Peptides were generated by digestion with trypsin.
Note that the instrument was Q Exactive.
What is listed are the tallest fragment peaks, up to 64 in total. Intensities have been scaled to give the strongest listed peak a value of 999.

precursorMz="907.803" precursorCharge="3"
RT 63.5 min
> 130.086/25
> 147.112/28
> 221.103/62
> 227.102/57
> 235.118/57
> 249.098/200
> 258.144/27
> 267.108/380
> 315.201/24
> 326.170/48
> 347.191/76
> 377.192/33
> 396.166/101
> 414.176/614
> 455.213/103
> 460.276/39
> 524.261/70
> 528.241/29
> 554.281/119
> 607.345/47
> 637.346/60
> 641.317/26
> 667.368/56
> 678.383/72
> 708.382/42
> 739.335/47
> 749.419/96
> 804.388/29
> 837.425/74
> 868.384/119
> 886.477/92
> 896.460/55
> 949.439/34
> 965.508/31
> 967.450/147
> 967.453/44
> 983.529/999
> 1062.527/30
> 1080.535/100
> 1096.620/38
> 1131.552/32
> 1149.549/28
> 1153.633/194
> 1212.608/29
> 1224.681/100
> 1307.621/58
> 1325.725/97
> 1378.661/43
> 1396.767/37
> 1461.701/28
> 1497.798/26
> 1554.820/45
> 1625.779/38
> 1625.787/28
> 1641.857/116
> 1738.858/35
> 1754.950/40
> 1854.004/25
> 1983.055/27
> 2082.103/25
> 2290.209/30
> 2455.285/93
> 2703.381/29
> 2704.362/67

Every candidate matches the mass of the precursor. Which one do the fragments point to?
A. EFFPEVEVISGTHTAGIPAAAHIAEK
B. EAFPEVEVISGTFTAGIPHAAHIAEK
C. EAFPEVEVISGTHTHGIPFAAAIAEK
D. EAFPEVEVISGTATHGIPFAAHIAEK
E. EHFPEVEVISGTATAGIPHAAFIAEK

EHFPEVEVISGTATAGIPHAAFIAEK, option E. Matched fragment ions of the b and y series: 4 for A, 4 for B, 6 for C, 10 for D and 30 for E.

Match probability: 99%
Marked peaks: 130.086 -> y1-NH3 | 147.112 -> y1 | 227.102 -> internal PE | 235.118 -> internal PH | 249.098 -> b2-H2O | 258.144 -> y2-H2O | 267.108 -> b2 | 326.170 -> internal PEV | 347.191 -> y3 | 377.192 -> internal PHAA | 396.166 -> b3-H2O | 414.176 -> b3 | 455.213 -> internal PEVE | 460.276 -> y4 | 524.261 -> internal PHAAF | 554.281 -> internal PEVEV | 607.345 -> y5 | 637.346 -> internal PHAAFI | 667.368 -> internal PEVEVI | 678.383 -> y6 | 739.335 -> b6 | 749.419 -> y7 | 804.388 -> b16-H2O++ | 868.384 -> b7 | 886.477 -> y8 | 949.439 -> b8-H2O | 965.508 -> y9-H2O | 967.453 -> b8 | 983.529 -> y9 | 1062.527 -> b9-H2O | 1080.535 -> b9 | 1096.620 -> y10 | 1131.552 -> b22++ | 1149.549 -> b10-H2O | 1153.633 -> y11 | 1224.681 -> y12 | 1307.621 -> b12-H2O | 1325.725 -> y13 | 1378.661 -> b13-H2O | 1396.767 -> y14 | 1497.798 -> y15 | 1554.820 -> y16 | 1625.779 -> b16 | 1641.857 -> y17 | 1738.858 -> b17 | 1754.950 -> y18 | 1854.004 -> y19 | 1983.055 -> y20 | 2082.103 -> y21 | 2290.209 -> y23-H2O | 2455.285 -> y24